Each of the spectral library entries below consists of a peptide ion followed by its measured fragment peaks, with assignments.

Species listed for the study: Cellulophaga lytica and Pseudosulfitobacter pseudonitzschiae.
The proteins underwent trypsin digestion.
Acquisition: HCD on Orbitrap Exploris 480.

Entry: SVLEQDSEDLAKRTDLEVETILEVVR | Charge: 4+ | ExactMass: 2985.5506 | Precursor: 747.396
mz 103.836 intensity 37 / mz 159.113 intensity 886 <a2> / mz 175.120 intensity 41 <y1> / mz 187.108 intensity 414 <b2> / mz 187.144 intensity 44 <int TI-CO> / mz 215.139 intensity 117 <int TI>
mz 243.134 intensity 133 <int LE> / mz 274.189 intensity 34 <y2> / mz 300.192 intensity 94 <b3> / mz 308.196 intensity 47 <y5²⁺> / mz 371.193 intensity 41 <int LEQ> / mz 373.256 intensity 131 <y3>
mz 502.298 intensity 311 <y4> / mz 615.383 intensity 525 <y5> / mz 728.470 intensity 134 <y6> / mz 751.361 intensity 59 / mz 772.759 intensity 43 / mz 810.766 intensity 40 <y21³⁺>
mz 811.096 intensity 68 <y21³⁺ isotope> / mz 829.516 intensity 202 <y7> / mz 847.445 intensity 59 / mz 847.778 intensity 164 / mz 853.461 intensity 108 <y22³⁺> / mz 853.784 intensity 239
mz 854.108 intensity 111 / mz 865.415 intensity 37 / mz 872.423 intensity 43 / mz 884.789 intensity 36 / mz 890.468 intensity 101 / mz 890.794 intensity 216
mz 896.468 intensity 191 <y23³⁺> / mz 901.018 intensity 38 / mz 907.435 intensity 38 / mz 921.951 intensity 56 / mz 922.475 intensity 82 / mz 928.159 intensity 51
mz 928.490 intensity 101 / mz 934.160 intensity 496 <y24³⁺> / mz 934.494 intensity 1000 <y24³⁺ isotope> / mz 936.043 intensity 38 <y16²⁺> / mz 936.533 intensity 43 / mz 958.553 intensity 143 <y8>
mz 971.963 intensity 35 / mz 986.483 intensity 85 / mz 992.572 intensity 46 <y17²⁺> / mz 993.077 intensity 70 <y17²⁺ isotope> / mz 1015.511 intensity 37 / mz 1028.010 intensity 61
mz 1028.499 intensity 59 / mz 1036.999 intensity 56 / mz 1050.094 intensity 52 <y18²⁺> / mz 1057.625 intensity 56 <y9> / mz 1079.536 intensity 63 <b19²⁺> / mz 1114.613 intensity 34 <y19²⁺>
mz 1121.071 intensity 71 / mz 1121.546 intensity 135 <b20-NH3²⁺> / mz 1130.055 intensity 62 <b20²⁺> / mz 1130.550 intensity 95 <b20²⁺ isotope> / mz 1158.120 intensity 43 <y20²⁺> / mz 1158.625 intensity 99 <y20²⁺ isotope>
mz 1186.623 intensity 39 / mz 1215.629 intensity 76 <y21²⁺> / mz 1216.136 intensity 127 <y21²⁺ isotope> / mz 1280.170 intensity 56
END
Reliability: confident

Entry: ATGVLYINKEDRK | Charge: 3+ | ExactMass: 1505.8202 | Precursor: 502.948
mz 100.076 intensity 173 / mz 110.060 intensity 56 / mz 110.071 intensity 51 / mz 127.086 intensity 83 / mz 129.102 intensity 703 <y1-H2O> / mz 136.076 intensity 84 <imm(Y)>
mz 145.097 intensity 337 <a2> / mz 147.113 intensity 63 <y1> / mz 155.082 intensity 51 <b2-H2O> / mz 173.093 intensity 204 <b2> / mz 199.181 intensity 532 / mz 212.103 intensity 95 <b3-H2O>
mz 226.118 intensity 84 / mz 227.102 intensity 47 / mz 227.175 intensity 169 / mz 228.172 intensity 47 / mz 244.128 intensity 103 / mz 249.161 intensity 75
mz 270.182 intensity 119 <int GVL> / mz 277.155 intensity 59 / mz 303.213 intensity 66 <y2> / mz 305.183 intensity 44 / mz 340.187 intensity 44 / mz 342.204 intensity 88
mz 357.215 intensity 133 / mz 395.215 intensity 45 <y6²⁺> / mz 404.224 intensity 141 / mz 418.241 intensity 59 <y3> / mz 433.244 intensity 58 <int GVLY> / mz 451.760 intensity 101 <y7²⁺>
mz 453.757 intensity 173 / mz 470.298 intensity 65 / mz 494.271 intensity 150 / mz 497.279 intensity 50 <prec-NH3³⁺> / mz 521.254 intensity 83 / mz 524.774 intensity 47 <y8-NH3²⁺>
mz 525.780 intensity 49 / mz 533.288 intensity 327 <y8²⁺> / mz 535.267 intensity 418 / mz 547.287 intensity 97 <y4> / mz 550.264 intensity 66 / mz 581.319 intensity 71 <y9-NH3²⁺>
mz 589.830 intensity 500 <y9²⁺> / mz 592.295 intensity 118 / mz 603.827 intensity 99 / mz 639.362 intensity 114 <y10²⁺> / mz 648.351 intensity 357 / mz 658.871 intensity 49 <y11-H2O²⁺>
mz 659.371 intensity 85 <y11-NH3²⁺> / mz 663.331 intensity 150 / mz 665.322 intensity 88 / mz 667.876 intensity 930 <y11²⁺> / mz 675.382 intensity 87 <y5> / mz 718.398 intensity 203 <y12²⁺>
mz 723.395 intensity 60 / mz 761.438 intensity 312 / mz 778.363 intensity 1000 / mz 789.423 intensity 250 <y6> / mz 876.462 intensity 546 / mz 886.439 intensity 55
mz 891.444 intensity 155 / mz 902.503 intensity 193 <y7> / mz 1065.570 intensity 152 <y8> / mz 1178.657 intensity 57 <y9>
END
Reliability: confident

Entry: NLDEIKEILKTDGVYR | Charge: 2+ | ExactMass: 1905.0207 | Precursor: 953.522
mz 105.940 intensity 89 / mz 105.950 intensity 184 / mz 105.996 intensity 109 / mz 106.006 intensity 302 / mz 106.062 intensity 126 / mz 129.102 intensity 202
mz 136.076 intensity 68 <imm(Y)> / mz 159.091 intensity 141 / mz 175.119 intensity 171 <y1> / mz 200.140 intensity 301 <a2> / mz 228.134 intensity 400 <b2> / mz 245.077 intensity 122 <int DE>
mz 333.192 intensity 210 / mz 338.185 intensity 76 <y2> / mz 343.160 intensity 199 <b3> / mz 358.162 intensity 136 <int LDE> / mz 389.165 intensity 229 / mz 401.167 intensity 69
mz 434.240 intensity 241 / mz 444.206 intensity 108 <a4> / mz 455.178 intensity 92 <b4-NH3> / mz 472.204 intensity 1000 <b4> / mz 484.317 intensity 80 <int IKEI> / mz 494.273 intensity 858 <y4>
mz 520.212 intensity 70 / mz 542.299 intensity 104 / mz 557.293 intensity 126 <a5> / mz 560.272 intensity 67 / mz 565.279 intensity 145 / mz 585.286 intensity 269 <b5>
mz 603.240 intensity 100 / mz 609.302 intensity 146 <y5> / mz 621.251 intensity 119 / mz 661.378 intensity 224 <y11²⁺> / mz 707.348 intensity 66 / mz 710.347 intensity 493 <y6>
mz 717.920 intensity 218 <y12²⁺> / mz 751.359 intensity 123 / mz 773.434 intensity 89 <y13-H2O²⁺> / mz 782.444 intensity 235 <y13²⁺> / mz 782.943 intensity 268 <y13²⁺ isotope> / mz 789.329 intensity 82
mz 824.414 intensity 114 <b7-H2O> / mz 838.442 intensity 564 <y7> / mz 839.956 intensity 271 <y14²⁺> / mz 840.457 intensity 407 <y14²⁺ isotope> / mz 842.426 intensity 373 <b7> / mz 896.994 intensity 98
mz 901.988 intensity 98 / mz 935.441 intensity 89 / mz 935.998 intensity 83 / mz 936.488 intensity 229 / mz 944.518 intensity 255 <prec-H2O²⁺> / mz 945.010 intensity 864 <prec-NH3²⁺>
mz 951.526 intensity 627 <y8> / mz 1064.612 intensity 471 <y9> / mz 1068.595 intensity 149 <b9> / mz 1193.655 intensity 810 <y10> / mz 1196.697 intensity 73 <b10> / mz 1321.750 intensity 723 <y11>
mz 1412.768 intensity 174 <b12> / mz 1413.762 intensity 179 <b12 isotope> / mz 1434.845 intensity 161 <y12> / mz 1563.897 intensity 73
END
Reliability: confident

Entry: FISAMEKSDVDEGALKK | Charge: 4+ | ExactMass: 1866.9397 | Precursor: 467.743
mz 102.055 intensity 100 <imm(E)> / mz 104.053 intensity 110 <imm(M)> / mz 110.071 intensity 107 / mz 120.081 intensity 1000 <imm(F)> / mz 129.102 intensity 640 <y1-H2O> / mz 130.065 intensity 123
mz 130.086 intensity 133 <y1-NH3> / mz 131.082 intensity 339 / mz 136.076 intensity 347 / mz 143.118 intensity 85 / mz 147.113 intensity 237 <y1> / mz 159.076 intensity 227
mz 175.119 intensity 71 / mz 191.118 intensity 243 / mz 230.077 intensity 191 / mz 233.165 intensity 462 <a2> / mz 240.134 intensity 74 / mz 283.145 intensity 70
mz 301.115 intensity 91 / mz 314.196 intensity 82 <y6-H2O²⁺> / mz 402.247 intensity 87 / mz 415.228 intensity 101 / mz 448.215 intensity 170 / mz 450.232 intensity 94
mz 458.252 intensity 198 / mz 458.745 intensity 236 / mz 459.235 intensity 209 / mz 509.288 intensity 102 / mz 509.753 intensity 72 / mz 510.253 intensity 73
mz 516.348 intensity 132 <y5> / mz 519.318 intensity 146 / mz 520.319 intensity 195 / mz 547.278 intensity 82 / mz 548.313 intensity 78 / mz 563.739 intensity 101
mz 566.796 intensity 199 / mz 571.300 intensity 87 / mz 577.285 intensity 199 / mz 591.283 intensity 155 / mz 595.328 intensity 74 <y11²⁺> / mz 619.358 intensity 159
mz 623.327 intensity 119 / mz 632.396 intensity 80 / mz 633.403 intensity 225 / mz 645.394 intensity 112 <y6> / mz 651.850 intensity 421 / mz 659.841 intensity 89 <y12²⁺>
mz 660.351 intensity 79 / mz 690.370 intensity 149 / mz 704.439 intensity 283 / mz 709.408 intensity 85 / mz 725.366 intensity 198 <y13²⁺> / mz 749.315 intensity 108
mz 760.422 intensity 98 <y7> / mz 760.885 intensity 83 <y14²⁺> / mz 761.400 intensity 74 / mz 780.392 intensity 100 / mz 804.398 intensity 114 <y15²⁺> / mz 818.436 intensity 75
mz 819.462 intensity 105 / mz 829.452 intensity 77 / mz 889.460 intensity 190 / mz 1061.545 intensity 106 <y10>
END
Reliability: confident